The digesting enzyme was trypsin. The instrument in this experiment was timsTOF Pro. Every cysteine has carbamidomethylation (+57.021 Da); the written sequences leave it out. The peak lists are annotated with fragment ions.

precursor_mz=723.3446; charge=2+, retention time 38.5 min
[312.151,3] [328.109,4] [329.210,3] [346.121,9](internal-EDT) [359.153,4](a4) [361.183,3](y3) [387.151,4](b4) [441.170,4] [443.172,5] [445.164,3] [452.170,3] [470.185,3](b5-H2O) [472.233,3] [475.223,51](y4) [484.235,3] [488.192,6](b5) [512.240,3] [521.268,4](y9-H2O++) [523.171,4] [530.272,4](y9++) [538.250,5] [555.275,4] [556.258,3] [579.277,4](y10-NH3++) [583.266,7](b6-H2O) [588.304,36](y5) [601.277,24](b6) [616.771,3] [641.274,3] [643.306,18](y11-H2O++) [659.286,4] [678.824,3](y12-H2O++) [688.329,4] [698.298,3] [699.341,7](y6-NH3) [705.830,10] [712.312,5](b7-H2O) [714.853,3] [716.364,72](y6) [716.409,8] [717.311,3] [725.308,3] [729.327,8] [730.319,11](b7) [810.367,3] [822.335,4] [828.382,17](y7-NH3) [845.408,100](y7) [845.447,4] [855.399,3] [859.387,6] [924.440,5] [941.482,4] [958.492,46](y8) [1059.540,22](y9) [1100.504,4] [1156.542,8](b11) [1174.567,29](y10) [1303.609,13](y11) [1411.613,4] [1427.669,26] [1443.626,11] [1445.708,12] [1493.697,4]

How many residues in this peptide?
It has 13 residues.

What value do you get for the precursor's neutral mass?
1444.675 Da. Working: subtract the proton mass 1.00728 from the m/z, then multiply by 2.

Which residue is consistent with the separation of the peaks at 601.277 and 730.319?
Peak-to-peak difference 129.042; matches glutamate (E), residue mass 129.043.

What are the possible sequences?
AAEDTLEQINADR, firm, 99%

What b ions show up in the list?
b4, b5, b6, b7 and b11.

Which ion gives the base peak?
At m/z 845.408 the ion is y7, which denotes the last 7 residues (EQINADR), charge 1+.